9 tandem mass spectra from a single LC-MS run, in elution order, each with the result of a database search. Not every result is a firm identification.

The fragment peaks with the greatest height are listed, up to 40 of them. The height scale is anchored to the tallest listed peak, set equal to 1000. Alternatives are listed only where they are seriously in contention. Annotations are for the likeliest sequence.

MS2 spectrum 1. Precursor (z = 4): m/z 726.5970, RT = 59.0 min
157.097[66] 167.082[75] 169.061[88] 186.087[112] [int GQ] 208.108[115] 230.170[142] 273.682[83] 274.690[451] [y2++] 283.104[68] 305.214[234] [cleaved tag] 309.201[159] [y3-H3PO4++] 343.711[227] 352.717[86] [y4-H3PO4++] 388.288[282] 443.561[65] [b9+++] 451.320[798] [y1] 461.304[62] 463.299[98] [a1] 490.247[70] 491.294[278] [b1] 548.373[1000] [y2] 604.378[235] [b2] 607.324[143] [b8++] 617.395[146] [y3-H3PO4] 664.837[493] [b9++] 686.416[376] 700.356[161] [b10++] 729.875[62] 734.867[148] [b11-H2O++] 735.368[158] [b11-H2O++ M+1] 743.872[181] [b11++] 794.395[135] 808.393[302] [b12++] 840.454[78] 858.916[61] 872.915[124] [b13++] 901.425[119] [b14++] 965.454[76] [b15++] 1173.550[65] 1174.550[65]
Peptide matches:
* (tmtpro)-WLHSGRGDDASEEGQNGSS(ph)PK(tmtpro) selected as M+1 | probable, 95%
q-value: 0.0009

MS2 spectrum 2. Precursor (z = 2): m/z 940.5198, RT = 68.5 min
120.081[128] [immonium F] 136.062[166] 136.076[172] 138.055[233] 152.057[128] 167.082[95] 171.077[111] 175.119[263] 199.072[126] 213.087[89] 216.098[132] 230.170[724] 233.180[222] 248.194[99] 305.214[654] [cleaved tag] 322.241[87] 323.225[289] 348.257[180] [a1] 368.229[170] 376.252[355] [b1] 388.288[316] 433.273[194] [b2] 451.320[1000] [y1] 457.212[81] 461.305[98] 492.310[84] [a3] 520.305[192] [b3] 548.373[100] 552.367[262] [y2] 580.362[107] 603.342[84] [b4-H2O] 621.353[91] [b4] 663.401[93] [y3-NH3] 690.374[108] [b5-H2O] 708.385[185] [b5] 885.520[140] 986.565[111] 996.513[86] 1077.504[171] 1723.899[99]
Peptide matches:
* (tmtpro)-AGSTSWTGFQTK(tmtpro) selected as M+1 | confident, 99%
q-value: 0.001

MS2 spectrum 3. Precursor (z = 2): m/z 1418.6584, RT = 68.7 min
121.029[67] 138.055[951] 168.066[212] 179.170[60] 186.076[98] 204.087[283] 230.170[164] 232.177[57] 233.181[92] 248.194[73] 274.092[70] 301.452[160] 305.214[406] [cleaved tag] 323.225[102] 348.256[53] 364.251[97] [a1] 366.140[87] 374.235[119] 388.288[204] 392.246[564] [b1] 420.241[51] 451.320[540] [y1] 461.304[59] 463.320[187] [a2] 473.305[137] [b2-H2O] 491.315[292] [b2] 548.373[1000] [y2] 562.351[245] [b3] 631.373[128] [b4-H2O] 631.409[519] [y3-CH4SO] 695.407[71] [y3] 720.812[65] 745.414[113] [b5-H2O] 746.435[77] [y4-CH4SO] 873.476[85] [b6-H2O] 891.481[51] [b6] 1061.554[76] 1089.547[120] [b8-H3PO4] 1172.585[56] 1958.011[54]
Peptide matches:
* (tmtpro)-SVASNQS(ph)EMEYSSLQDM(ox)PK(tmtpro) selected as M+1 | unlikely, 35%
* (tmtpro)-SVAS(ph)NQSEMEYSSLQDM(ox)PK(tmtpro) selected as M+1 | unlikely, 30%
* (tmtpro)-SVASNQSEMEYS(ph)SLQDM(ox)PK(tmtpro) selected as M+1 | unlikely, 10%
* (tmtpro)-SVASNQSEMEYSS(ph)LQDM(ox)PK(tmtpro) selected as M+1 | unlikely, 10%
* anything else | unlikely, 15%
Positional isomers that this scan does not fully resolve.

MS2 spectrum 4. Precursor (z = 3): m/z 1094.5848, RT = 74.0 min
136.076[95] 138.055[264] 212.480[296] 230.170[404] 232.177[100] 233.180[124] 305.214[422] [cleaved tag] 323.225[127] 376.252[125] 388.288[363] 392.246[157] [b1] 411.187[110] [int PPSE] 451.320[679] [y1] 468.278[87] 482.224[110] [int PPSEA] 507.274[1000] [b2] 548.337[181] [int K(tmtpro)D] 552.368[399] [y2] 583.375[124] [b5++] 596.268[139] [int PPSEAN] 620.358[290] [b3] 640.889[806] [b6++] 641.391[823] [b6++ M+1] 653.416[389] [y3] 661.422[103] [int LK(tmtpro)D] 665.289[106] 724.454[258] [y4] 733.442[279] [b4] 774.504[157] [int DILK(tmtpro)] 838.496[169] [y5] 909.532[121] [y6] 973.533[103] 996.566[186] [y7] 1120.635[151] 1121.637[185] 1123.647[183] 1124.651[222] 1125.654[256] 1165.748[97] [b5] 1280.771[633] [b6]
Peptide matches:
* (tmtpro)-SDILK(tmtpro)DPPSEANS(ph)IQSANATTK(tmtpro) selected as M+2 | possible, 50%
* (tmtpro)-SDILK(tmtpro)DPPS(ph)EANSIQSANATTK(tmtpro) selected as M+2 | possible, 45%
Positional isomers that this scan does not fully resolve.

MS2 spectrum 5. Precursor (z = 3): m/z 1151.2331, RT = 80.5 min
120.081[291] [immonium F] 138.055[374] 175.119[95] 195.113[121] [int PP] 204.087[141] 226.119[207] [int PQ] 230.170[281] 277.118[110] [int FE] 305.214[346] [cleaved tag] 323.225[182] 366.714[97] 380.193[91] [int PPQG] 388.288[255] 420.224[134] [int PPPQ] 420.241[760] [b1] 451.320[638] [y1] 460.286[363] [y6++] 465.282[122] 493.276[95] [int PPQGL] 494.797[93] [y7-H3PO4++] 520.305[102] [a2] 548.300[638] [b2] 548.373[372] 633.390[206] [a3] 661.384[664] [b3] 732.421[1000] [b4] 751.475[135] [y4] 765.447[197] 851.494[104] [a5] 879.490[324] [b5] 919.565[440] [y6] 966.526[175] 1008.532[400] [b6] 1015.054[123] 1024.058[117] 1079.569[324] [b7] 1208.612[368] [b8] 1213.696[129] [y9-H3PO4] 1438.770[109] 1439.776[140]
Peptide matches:
* (tmtpro)-DQLAFEAEPPPQGLSSS(ph)PQS(ph)PAGSRK(tmtpro) selected as M+2 | possible, 60%
* (tmtpro)-DQLAFEAEPPPQGLS(ph)SSPQS(ph)PAGSRK(tmtpro) selected as M+2 | unlikely, 25%
* (tmtpro)-DQLAFEAEPPPQGLSS(ph)SPQS(ph)PAGSRK(tmtpro) selected as M+2 | unlikely, 15%
Positional isomers that this scan does not fully resolve.

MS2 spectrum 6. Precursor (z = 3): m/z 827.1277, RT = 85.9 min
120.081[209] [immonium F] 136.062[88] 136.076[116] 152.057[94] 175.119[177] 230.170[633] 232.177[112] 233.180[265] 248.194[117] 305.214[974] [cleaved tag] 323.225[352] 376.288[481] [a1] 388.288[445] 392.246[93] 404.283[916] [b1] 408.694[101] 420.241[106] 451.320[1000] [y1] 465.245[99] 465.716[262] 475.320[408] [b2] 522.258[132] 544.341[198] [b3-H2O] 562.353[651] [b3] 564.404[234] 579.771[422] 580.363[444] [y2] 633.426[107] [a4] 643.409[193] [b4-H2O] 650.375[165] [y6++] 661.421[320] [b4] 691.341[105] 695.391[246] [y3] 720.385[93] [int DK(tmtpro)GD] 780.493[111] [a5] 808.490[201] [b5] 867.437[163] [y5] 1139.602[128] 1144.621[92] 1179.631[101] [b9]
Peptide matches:
* (tmtpro)-VASVFANADK(tmtpro)GDDEK(tmtpro) selected as M+1 | confident, 99%
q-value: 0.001

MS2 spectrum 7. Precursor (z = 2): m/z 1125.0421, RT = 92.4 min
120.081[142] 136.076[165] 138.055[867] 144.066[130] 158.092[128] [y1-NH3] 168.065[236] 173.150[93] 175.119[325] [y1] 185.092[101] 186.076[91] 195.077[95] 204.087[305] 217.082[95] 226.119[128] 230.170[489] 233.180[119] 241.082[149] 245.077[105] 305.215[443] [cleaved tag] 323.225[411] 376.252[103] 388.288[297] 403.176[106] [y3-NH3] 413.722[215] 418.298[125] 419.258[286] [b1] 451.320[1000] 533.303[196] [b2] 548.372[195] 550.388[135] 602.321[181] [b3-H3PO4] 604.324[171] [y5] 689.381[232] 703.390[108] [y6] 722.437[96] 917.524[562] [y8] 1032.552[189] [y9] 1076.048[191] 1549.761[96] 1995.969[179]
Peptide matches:
* (tmtpro)-NNS(ph)SSNVEDTIVALNMR selected as M+1 | possible, 60%
* (tmtpro)-NNSS(ph)SNVEDTIVALNMR selected as M+1 | unlikely, 20%
* (tmtpro)-NNSSS(ph)NVEDTIVALNMR selected as M+1 | unlikely, 15%
Positional isomers that this scan does not fully resolve.

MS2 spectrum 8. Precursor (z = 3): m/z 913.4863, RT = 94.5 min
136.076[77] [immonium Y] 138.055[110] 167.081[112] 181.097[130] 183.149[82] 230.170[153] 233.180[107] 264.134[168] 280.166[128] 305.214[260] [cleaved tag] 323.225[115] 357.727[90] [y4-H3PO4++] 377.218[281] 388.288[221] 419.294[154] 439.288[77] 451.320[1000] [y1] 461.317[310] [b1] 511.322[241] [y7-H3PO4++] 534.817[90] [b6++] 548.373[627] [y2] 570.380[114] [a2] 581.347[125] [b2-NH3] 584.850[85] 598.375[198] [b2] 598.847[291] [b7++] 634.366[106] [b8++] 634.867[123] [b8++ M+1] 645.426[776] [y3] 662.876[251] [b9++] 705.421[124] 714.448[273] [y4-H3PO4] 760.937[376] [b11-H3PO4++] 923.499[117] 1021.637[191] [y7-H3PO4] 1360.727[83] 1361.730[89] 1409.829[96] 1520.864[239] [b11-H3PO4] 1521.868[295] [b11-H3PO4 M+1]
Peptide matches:
* (tmtpro)-RHPPLYQAGLT(ph)PPLS(ph)PPK(tmtpro) selected as M+1 | confident, 99%
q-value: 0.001

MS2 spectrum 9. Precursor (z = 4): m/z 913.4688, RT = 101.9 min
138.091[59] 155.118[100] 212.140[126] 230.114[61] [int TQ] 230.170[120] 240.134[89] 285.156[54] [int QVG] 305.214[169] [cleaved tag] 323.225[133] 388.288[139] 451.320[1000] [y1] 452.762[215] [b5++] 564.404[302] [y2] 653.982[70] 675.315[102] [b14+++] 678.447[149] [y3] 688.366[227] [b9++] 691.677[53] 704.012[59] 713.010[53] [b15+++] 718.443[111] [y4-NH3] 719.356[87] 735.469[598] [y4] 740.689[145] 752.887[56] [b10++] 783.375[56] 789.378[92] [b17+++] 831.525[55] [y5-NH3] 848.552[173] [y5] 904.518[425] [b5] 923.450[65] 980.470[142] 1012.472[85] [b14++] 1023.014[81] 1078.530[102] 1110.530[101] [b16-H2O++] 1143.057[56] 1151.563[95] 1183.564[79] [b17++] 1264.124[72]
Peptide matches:
* (tmtpro)-RITNDAREDEM(ox)EENLTQVGS(ph)ILGNLK(tmtpro) selected as M+1 | possible, 60%
* (tmtpro)-RITNDAREDEM(ox)EENLT(ph)QVGSILGNLK(tmtpro) selected as M+1 | unlikely, 25%
Positional isomers that this scan does not fully resolve.

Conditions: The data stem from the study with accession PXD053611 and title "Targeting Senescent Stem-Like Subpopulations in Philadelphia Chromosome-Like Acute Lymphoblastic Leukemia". Sample source (organism): Mus musculus. Conditions of this sample: run type: fraction series; material: leukemia cells from xenograft; health: CRLF2-rearranged Ph-like B-cell acute lymphoblastic leukemia; treatment: ruxolitinib in vivo; extract: TiO2 phosphopeptide enrichment; mixed channels: ruxolitinib 0, 3, 7, 28, 56 days in two xenograft models; fraction: 16. Proteins were proteolysed with trypsin. Spectra were acquired by HCD fragmentation; the instrument was Q Exactive HF.